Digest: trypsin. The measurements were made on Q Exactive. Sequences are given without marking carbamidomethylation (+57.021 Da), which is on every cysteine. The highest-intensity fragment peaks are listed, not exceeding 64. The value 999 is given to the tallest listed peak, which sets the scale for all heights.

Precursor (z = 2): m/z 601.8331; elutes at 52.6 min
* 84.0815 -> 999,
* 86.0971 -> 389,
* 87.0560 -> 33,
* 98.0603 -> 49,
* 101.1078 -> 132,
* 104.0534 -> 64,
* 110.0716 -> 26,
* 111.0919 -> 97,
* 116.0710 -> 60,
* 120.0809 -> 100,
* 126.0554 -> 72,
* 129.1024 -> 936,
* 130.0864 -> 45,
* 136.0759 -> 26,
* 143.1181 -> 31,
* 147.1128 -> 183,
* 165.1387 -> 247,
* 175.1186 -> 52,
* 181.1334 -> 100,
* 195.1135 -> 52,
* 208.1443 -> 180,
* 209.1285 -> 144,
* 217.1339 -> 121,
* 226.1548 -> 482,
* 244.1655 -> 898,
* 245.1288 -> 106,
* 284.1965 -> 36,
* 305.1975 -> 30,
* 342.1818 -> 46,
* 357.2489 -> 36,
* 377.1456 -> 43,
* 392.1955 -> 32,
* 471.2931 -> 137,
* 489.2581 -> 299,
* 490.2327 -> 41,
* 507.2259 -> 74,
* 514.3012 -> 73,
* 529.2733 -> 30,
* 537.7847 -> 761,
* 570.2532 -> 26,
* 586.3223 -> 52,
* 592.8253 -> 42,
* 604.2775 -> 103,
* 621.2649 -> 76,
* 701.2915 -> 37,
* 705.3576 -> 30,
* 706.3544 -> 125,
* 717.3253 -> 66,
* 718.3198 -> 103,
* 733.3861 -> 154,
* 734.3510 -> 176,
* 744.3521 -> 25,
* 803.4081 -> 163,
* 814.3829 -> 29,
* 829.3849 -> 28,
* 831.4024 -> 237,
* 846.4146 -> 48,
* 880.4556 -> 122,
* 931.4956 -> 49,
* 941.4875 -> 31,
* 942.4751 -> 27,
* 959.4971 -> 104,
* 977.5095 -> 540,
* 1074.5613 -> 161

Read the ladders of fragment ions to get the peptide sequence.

Precursor m/z = 601.8331, charge = 2+, neutral mass = 1201.652 Da.

Beginning at water plus a proton (19.018), read the y ions from the C-terminus:
y1 147.1128: +128.0950 = K
y2 244.1655: +97.0527 = P
y3 357.2489: +113.0834 = L/I
y4 471.2931: +114.0442 = N
y5 586.3223: +115.0292 = D
y6 733.3861: +147.0638 = F
y7 880.4556: +147.0695 = F
y8 977.5095: +97.0539 = P
y9 1074.5613: +97.0518 = P
The last y ion falls 128.10 short of MH+, which corresponds to K

b ions, from the N-terminus, starting at a proton (1.007):
b2 226.1548: +225.1475 = a gap that may be K + P (this step gives no order)
b 846.4146: +620.2598 = an unassigned stretch
b 959.4971: +113.0825 = L/I
Gap from the last b ion to MH+ - H2O: 225.15 = a gap that may be K + P (this step gives no order)

The matched sequence, KPPFFDNLPK, has a theoretical mass of 1201.650 Da. Note that the steps do not separate L from I.

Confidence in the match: very high, 99%
Fragment annotation: 84.08 is immonium K-NH3; 129.10 is y1-H2O; 244.17 is y2; 537.78 is y9++; 977.51 is y8; 226.15 is b2; 86.10 is immonium L/I; 489.26 is y8++; 147.11 is y1; 208.14 is b2-H2O; 734.35 is internal PFFDNL; 1074.56 is y9; 733.39 is y6; 209.13 is b2-NH3; 471.29 is y4; 101.11 is a1; 880.46 is y7; 217.13 is internal PF-CO; 245.13 is internal PF; 959.50 is b8; 604.28 is internal PPFFD; 718.32 is internal PPFFDN; 120.08 is immonium F; 621.26 is internal PFFDN; 507.23 is internal PFFD; 586.32 is y5; 195.11 is internal PP; 846.41 is b7; 342.18 is internal PPF; 130.09 is y1-NH3; 377.15 is internal FDN; 592.83 is parent-H2O++; 490.23 is internal FDNL; 357.25 is y3; 87.06 is immonium N; 392.20 is internal PFF; 941.49 is b8-H2O; 305.20 is b3-H2O; 529.27 is y9-NH3++; 829.38 is b7-NH3; 942.48 is b8-NH3